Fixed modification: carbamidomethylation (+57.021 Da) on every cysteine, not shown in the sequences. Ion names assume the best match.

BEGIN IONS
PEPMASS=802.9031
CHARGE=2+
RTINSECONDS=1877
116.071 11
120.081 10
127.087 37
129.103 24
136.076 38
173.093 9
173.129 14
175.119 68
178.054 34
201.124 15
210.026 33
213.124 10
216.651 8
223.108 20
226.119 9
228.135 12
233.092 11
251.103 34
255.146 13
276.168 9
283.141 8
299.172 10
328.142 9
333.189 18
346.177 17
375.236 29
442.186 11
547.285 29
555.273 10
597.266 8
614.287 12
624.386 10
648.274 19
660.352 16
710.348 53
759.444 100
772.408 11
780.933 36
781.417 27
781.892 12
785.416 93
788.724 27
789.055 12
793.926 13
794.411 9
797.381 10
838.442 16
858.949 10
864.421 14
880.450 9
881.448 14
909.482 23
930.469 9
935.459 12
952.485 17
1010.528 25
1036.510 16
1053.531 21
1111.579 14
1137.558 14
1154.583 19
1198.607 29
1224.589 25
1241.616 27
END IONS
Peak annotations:
175.119: y1
710.348: y6
136.076: imm Y
251.103: b2
375.236: y3
547.285: y5
1241.616: y11
1224.589: y11-NH3
1053.531: y9
223.108: a2
1154.583: y10
346.177: b3-H2O
952.485: y8
1036.510: y9-NH3
881.448: y7
864.421: y7-NH3
1137.558: y10-NH3
935.459: y8-NH3
233.092: b2-H2O
276.168: y2
Plausible peptides:
* YSISTTAK(+43.01)YGDVTR: high
Calculated monoisotopic mass: 1603.7842 Da
Error: +4.6 ppm
Share of listed intensity explained: 36%
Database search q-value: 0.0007
Residues the ladder does not order: Y1-S2, G10-D11

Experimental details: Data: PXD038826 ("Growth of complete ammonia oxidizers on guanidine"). The sample was obtained from Candidatus Nitrospira inopinata. Proteins were subjected to digestion with trypsin. Mass spectrometer Q Exactive HF, fragmentation HCD.